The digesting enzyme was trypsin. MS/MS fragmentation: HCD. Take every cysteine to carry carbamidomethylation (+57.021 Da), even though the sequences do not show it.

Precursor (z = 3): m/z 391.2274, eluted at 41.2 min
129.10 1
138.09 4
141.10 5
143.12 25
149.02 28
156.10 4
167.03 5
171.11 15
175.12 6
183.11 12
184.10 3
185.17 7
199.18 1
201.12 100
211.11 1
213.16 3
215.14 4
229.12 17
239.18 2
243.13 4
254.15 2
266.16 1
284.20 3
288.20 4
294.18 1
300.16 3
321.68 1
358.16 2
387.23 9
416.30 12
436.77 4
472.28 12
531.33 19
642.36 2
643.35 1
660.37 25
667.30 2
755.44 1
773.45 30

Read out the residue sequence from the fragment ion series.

The 3+ precursor ion, m/z 391.2274, has neutral mass 1170.660 Da.

Series: y; read from: C-terminus; start: water plus a proton (19.018):
y1 175.12: +156.10 = R
y2 288.20: +113.08 = L/I
y3 416.30: +128.10 = K
y4 531.33: +115.03 = D
y5 660.37: +129.04 = tentatively E
y6 773.45: +113.08 = L/I
Beyond the last y ion, up to the whole peptide (MH+): 398.22 = an unassigned stretch

The b ions, taken from the N-terminus, build up from a proton (1.007):
b2 229.12: +228.11 = a gap consistent with D + L/I, or E + V, or M + P
b3 300.16: +71.04 = A

The complement of y 773.45 lies 99.06 from b 300.16: V

Putting the steps together: [228.11]AVL[129.04]DKLR. This is not a full sequence. L = Leu or Ile.

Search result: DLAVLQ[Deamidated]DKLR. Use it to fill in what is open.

- DL: calculated 228.111, observed 228.11
- Q[Deamidated]: calculated 129.043, observed 129.04
The peptide's calculated mass is 1170.661 Da.

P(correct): 99%
Assignments:
175.12	y1
288.20	y2
416.30	y3
531.33	y4
266.16	y4^2
660.37	y5
773.45	y6
387.23	y6^2
436.77	y7^2
472.28	y8^2
229.12	b2
300.16	b3
642.36	y5-H2O
321.68	y5-H2O^2
755.44	y6-H2O
211.11	b2-H2O
201.12	a2
143.12	int. AV-CO
171.11	int. AV
185.17	int. VL-CO
213.16	int. VL
215.14	int. LQ[Deamidated]-CO
243.13	int. LQ[Deamidated]
284.20	int. LAV
358.16	int. LQ[Deamidated]D